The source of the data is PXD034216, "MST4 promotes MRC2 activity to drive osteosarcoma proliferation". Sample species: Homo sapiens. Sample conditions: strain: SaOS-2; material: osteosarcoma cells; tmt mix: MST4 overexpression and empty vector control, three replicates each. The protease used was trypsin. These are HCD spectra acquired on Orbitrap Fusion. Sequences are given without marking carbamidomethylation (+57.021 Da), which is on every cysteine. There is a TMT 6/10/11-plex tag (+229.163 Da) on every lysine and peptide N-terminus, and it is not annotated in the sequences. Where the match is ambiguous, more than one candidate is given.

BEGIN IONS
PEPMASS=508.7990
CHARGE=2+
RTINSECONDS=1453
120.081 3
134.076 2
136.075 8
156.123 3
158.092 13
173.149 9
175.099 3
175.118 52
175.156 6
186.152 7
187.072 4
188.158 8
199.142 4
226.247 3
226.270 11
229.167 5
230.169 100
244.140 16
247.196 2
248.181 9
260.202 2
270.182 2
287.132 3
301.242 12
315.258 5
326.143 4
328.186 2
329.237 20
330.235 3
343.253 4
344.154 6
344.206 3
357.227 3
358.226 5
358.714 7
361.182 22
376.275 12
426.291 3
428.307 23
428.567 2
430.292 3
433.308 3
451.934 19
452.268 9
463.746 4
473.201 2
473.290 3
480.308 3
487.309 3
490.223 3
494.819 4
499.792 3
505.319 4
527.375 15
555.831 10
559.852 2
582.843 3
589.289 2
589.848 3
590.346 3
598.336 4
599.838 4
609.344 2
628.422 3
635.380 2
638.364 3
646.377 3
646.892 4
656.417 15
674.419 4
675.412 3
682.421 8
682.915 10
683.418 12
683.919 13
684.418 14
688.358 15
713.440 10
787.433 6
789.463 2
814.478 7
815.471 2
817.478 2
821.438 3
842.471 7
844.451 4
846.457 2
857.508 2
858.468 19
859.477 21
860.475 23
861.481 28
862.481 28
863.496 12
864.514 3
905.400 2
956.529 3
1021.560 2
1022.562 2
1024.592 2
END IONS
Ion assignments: y1 175.118, y3 361.182, y4 490.223, y5 589.289, y6 688.358, b1 329.237, b2 428.307, b3 527.375, b4 656.417, b5 713.440, b6 842.471, y1-NH3 158.092, y2-NH3 287.132, y3-NH3 344.154, y4-NH3 473.201, a1 301.242, a4 628.422, precursor-H2O^2+ 499.792, VVE internal 328.186, tag ion 230.169
ID: VVVEGER, confident, 99%
Molecular formula: C41[13C]4H78N11[15N]O14
Explained intensity: 40%
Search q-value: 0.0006
Protein: Trinucleotide repeat-containing gene 18 protein (TNRC18, O15417)
Position in protein: 2190-2196
Precursor neutral mass: 1015.583 Da
Residues whose order the peaks leave open: none